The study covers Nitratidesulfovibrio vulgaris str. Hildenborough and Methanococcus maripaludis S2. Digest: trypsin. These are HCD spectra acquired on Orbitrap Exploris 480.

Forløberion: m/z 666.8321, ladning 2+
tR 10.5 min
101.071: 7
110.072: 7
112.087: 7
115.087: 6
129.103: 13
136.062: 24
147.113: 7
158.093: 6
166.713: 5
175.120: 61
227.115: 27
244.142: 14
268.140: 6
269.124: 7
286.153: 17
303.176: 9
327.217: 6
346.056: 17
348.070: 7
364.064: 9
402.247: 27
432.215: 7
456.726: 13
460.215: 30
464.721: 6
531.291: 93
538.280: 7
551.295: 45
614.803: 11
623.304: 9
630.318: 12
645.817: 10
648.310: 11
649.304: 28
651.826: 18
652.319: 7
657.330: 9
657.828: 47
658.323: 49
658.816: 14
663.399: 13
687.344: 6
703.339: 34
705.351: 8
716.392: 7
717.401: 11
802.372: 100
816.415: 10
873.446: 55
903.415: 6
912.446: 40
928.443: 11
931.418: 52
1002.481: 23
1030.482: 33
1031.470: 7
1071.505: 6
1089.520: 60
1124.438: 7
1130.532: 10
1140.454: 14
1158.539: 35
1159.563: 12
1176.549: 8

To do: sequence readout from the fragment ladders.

Precursor at m/z 666.8321 and 2+, hence neutral mass 1331.650 Da.

y ladder from the C-terminus, baseline water + proton = 19.018:
y1 175.120: +156.102 = R
y2 303.176: +128.056 = Q
y3 402.247: +99.071 = V
y4 531.291: +129.044 = E
y6 703.339: +172.048 = tentatively D + G, order unknown
y7 816.415: +113.076 = L/I
y8 873.446: +57.031 = G
y9 1002.481: +129.035 = E
y10 1089.520: +87.039 = S
From the last y ion up to MH+: 243.14 = tentatively D + K, or R + S, order unknown

We read the b series from the N-terminus, starting from a proton (1.007):
b2 244.142: +243.135 = tentatively D + K, or R + S, order unknown
b4 460.215: +216.073 = tentatively D + T, or E + S, order unknown
b6 630.318: +170.103 = tentatively A + V, or G + L/I, order unknown
b7 687.344: +57.026 = G
b8 802.372: +115.028 = D
b9 931.418: +129.046 = E
b10 1030.482: +99.064 = V
b11 1158.539: +128.057 = Q
From the final b ion to the whole peptide (MH+ minus water): 156.11 = R

Combined: {243.135}SEGLGDEVQR. These steps give only the mass of each gap. Leu and Ile weigh the same, so both are written L.

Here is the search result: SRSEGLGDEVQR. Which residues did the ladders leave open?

- SR: calculated 243.133, observed 243.135
Its calculated mass is 1331.643 Da, and the precursor gives 1331.650.

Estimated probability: 0.99
Peak identities: imm(Q) (101.071); imm(R-17) (112.087); y1-17 (158.093); y1 (175.120); b2-17 (227.115); b2 (244.142); y2-17 (286.153); y2 (303.176); y3 (402.247); b4 (460.215); y4 (531.291); y11-17^2+ (614.803); b6 (630.318); p-18^2+ (657.828); p-17^2+ (658.323); b7 (687.344); y6 (703.339); b8 (802.372); y7 (816.415); y8 (873.446); a9 (903.415); b9 (931.418); y9 (1002.481); b10 (1030.482); y10-18 (1071.505); y10 (1089.520); b11 (1158.539)